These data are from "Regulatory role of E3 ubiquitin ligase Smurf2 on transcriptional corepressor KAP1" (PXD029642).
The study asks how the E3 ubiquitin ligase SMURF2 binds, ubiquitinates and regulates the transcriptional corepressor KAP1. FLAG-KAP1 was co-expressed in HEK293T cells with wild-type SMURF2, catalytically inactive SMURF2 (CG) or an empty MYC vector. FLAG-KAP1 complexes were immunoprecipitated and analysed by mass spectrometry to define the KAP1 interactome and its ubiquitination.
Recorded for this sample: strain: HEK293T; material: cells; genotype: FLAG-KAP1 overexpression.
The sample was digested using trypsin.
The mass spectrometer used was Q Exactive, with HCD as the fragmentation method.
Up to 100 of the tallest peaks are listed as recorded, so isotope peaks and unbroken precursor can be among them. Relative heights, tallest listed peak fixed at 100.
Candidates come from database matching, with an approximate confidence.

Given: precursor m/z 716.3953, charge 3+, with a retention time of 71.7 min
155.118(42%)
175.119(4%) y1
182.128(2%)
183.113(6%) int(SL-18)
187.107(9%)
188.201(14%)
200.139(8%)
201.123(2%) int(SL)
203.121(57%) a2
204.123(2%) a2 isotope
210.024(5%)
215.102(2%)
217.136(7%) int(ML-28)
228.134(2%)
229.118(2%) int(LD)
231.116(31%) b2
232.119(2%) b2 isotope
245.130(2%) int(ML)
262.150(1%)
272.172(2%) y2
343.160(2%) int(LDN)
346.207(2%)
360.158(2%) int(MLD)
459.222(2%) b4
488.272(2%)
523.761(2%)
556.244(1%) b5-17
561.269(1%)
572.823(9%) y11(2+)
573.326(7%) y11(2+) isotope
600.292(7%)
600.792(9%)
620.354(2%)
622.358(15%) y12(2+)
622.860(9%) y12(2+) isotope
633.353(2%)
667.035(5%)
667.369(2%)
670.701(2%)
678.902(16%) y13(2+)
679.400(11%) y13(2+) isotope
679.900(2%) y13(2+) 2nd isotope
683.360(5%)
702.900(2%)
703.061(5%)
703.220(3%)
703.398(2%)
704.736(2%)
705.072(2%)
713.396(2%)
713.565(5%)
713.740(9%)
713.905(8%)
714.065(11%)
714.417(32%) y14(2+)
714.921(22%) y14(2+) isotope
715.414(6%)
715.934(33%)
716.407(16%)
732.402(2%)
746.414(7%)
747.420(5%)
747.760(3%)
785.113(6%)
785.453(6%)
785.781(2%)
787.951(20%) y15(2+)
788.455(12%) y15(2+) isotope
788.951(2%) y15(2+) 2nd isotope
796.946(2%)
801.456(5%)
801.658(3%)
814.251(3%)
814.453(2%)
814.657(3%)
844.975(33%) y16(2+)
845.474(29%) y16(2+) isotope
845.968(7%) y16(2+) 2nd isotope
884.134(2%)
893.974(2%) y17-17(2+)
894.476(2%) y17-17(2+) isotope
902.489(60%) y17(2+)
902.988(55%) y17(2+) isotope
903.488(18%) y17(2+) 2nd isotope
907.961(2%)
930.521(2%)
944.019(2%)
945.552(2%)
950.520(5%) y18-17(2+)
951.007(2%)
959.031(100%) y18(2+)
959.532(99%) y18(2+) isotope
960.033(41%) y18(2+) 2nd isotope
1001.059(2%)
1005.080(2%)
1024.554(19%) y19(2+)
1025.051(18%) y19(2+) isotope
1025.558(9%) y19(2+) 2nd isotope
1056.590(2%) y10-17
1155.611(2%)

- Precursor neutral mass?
  2146.164 Da, which is the difference m/z − 1.00728 multiplied by 3.

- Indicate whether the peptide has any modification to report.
  No.

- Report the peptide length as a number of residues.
  Residue count: 20.

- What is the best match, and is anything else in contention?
  VMLDNFALVASLGLSTSRPR (prob. 99%)

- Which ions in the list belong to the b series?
  b2 and b4.

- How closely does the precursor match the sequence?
  Theoretical m/z 716.3929; mass error +3.4 ppm.

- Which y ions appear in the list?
  y1, y2, y11, y12, y13, y14, y15, y16, y17, y18 and y19.

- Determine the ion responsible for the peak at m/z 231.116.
  The ion b2 gives the peak at m/z 231.116; it corresponds to the first 2 residues (VM), charge 1+.